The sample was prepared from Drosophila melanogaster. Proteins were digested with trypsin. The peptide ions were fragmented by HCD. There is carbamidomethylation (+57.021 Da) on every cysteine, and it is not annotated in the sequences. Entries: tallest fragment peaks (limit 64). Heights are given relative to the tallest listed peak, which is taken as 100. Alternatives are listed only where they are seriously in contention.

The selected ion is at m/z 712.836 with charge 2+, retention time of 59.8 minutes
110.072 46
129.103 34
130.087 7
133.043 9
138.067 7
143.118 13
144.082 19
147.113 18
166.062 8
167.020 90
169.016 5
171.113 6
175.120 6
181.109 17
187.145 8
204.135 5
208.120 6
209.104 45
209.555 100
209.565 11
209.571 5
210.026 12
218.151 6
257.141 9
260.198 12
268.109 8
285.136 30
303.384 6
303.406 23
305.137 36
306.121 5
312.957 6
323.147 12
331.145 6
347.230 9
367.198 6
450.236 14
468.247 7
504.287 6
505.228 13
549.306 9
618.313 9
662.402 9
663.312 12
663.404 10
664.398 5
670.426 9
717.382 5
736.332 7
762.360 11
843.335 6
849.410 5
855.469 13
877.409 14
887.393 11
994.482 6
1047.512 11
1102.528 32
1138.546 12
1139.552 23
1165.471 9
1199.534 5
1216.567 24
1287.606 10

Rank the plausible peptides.
  HANPDQVCQDLK [confident, 99%]

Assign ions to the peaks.
m/z 110.072: imm(H)
m/z 209.104: b2
m/z 305.137: b3-18
m/z 129.103: y1-18
m/z 1102.528: y9
m/z 1216.567: y10
m/z 147.113: y1
m/z 181.109: a2
m/z 663.312: y5
m/z 260.198: y2
m/z 323.147: b3
m/z 762.360: b7
m/z 1287.606: y11
m/z 1165.471: b10
m/z 133.043: imm(C(cam))
m/z 130.087: y1-17
m/z 306.121: b3-17
m/z 1199.534: y10-17

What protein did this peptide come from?
Translation factor waclaw, mitochondrial (waw, Q9VRH6), residues 231 to 242; it is shared, with other genes numbering 1.

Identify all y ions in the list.
y1, y2, y5, y9, y10 and y11.